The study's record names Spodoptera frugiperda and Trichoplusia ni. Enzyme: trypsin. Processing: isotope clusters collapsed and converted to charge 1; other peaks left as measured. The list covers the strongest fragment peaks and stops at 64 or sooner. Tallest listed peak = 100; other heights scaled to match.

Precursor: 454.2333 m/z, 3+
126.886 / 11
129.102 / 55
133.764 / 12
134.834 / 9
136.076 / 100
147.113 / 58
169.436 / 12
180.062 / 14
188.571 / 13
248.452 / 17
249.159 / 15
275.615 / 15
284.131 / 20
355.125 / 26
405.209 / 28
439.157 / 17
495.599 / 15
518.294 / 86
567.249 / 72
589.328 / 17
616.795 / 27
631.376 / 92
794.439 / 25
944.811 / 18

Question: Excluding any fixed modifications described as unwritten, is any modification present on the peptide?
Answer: No reportable modification.

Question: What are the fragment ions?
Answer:
y1	147.113
y4	405.209
y5	518.294
y6	631.376
y7	794.439
y11++	616.795
b5	567.249
b5++	284.131
y1-H2O	129.102
b5-NH3++	275.615
internal DGEH	439.157
immonium Y	136.076

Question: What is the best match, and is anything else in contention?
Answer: KDGEHYIINGSK, probability 0.99